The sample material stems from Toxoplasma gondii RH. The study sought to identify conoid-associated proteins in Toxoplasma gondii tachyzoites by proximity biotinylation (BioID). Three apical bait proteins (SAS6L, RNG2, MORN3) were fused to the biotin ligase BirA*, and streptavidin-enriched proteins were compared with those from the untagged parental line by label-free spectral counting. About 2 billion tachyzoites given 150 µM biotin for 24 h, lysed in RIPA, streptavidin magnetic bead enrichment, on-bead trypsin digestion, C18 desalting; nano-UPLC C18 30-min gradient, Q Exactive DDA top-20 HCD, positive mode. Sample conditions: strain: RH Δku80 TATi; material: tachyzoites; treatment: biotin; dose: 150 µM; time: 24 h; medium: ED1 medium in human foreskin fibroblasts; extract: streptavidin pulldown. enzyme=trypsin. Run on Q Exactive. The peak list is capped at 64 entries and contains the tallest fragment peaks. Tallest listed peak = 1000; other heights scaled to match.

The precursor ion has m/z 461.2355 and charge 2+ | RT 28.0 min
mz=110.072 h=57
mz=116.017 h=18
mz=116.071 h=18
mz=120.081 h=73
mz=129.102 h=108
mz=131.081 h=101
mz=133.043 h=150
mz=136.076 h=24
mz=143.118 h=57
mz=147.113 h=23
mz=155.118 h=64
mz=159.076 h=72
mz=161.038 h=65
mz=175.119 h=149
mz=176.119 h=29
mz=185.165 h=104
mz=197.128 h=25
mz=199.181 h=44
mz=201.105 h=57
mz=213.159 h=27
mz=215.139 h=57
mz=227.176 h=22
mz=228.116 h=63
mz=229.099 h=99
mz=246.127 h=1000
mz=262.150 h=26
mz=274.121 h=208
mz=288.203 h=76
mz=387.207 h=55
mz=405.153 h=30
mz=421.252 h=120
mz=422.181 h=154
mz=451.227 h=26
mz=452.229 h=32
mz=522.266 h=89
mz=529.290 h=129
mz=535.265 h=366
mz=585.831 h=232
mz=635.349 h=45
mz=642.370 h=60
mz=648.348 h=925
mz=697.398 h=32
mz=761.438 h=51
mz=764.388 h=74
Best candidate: C[+57.0215]ILLC[+57.0215]SR (prob. 0.99)
Molecular formula: C37H68N12O11S2
Calculated mass: 920.4572 Da
Precursor mass error: -0.8 ppm
Backbone bonds with an ion: 6 of 6
Protein's organism: Toxoplasma gondii
Measured neutral mass: 920.456 Da
Identified fragments: y1 at 175.119 | y2 at 262.150 | y3 at 422.181 | y4 at 535.265 | y5 at 648.348 | y6 at 761.438 | b2 at 274.121 | b3 at 387.207 | y3-NH3 at 405.153 | a1 at 133.043 | a2 at 246.127 | p-H2O^2 at 452.229 | internal-IL-CO at 199.181 | internal-IL at 227.176